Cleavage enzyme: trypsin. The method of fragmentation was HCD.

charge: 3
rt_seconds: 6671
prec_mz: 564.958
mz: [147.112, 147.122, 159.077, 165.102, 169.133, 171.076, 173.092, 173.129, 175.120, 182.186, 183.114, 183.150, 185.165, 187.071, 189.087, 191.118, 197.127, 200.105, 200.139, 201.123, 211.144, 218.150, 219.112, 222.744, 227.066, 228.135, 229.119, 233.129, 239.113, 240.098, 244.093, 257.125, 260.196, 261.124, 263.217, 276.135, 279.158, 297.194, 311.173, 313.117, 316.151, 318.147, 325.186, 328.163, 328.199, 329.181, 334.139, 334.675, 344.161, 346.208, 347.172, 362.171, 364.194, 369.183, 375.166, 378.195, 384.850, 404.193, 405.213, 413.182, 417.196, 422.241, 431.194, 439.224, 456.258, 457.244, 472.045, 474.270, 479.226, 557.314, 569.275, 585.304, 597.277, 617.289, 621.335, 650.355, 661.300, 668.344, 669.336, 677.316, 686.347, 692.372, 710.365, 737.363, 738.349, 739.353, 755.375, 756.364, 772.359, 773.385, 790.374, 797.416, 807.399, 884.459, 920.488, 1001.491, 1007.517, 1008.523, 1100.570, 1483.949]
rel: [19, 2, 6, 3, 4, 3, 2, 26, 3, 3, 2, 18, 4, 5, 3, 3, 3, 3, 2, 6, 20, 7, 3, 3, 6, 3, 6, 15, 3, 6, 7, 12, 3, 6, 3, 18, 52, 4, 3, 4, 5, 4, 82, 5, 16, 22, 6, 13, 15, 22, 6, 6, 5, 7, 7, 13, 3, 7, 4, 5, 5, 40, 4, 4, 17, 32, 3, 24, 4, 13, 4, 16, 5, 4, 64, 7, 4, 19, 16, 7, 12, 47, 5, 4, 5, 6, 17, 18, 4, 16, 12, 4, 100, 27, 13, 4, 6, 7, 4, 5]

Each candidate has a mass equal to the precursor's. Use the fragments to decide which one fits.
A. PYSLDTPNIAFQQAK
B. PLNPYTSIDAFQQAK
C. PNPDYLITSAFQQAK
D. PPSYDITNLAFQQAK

Candidate B.

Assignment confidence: 99%
Ion assignments: 147.112 [y1], 159.077 [internal DA-CO], 171.076 [internal TS-H2O], 183.150 [a2], 187.071 [internal DA], 189.087 [internal TS], 191.118 [internal AF-CO], 200.105 [internal QA], 200.139 [y2-H2O], 201.123 [y2-NH3], 211.144 [b2], 218.150 [y2], 219.112 [internal AF], 228.135 [internal LN], 229.119 [internal ID], 233.129 [internal PY-CO], 257.125 [internal QQ], 261.124 [internal PY], 276.135 [internal FQ], 297.194 [a3], 311.173 [y5²⁺], 316.151 [internal SID], 325.186 [b3], 328.163 [internal QQA], 328.199 [y3-H2O], 329.181 [y3-NH3], 334.139 [internal DAF], 344.161 [internal PYT-H2O], 346.208 [y3], 347.172 [internal AFQ], 362.171 [internal PYT], 375.166 [internal NPY], 404.193 [internal FQQ], 405.213 [b4-NH3], 417.196 [internal TSID], 422.241 [b4], 456.258 [y4-H2O], 457.244 [y4-NH3], 474.270 [y4], 585.304 [b5], 621.335 [y5], 668.344 [b6-H2O], 677.316 [internal PYTSID], 686.347 [b6], 692.372 [y6], 755.375 [b7-H2O], 756.364 [b7-NH3], 773.385 [b7], 790.374 [y7-NH3], 807.399 [y7], 920.488 [y8], 1001.491 [b9], 1007.517 [y9], 1008.523 [y9 iso1]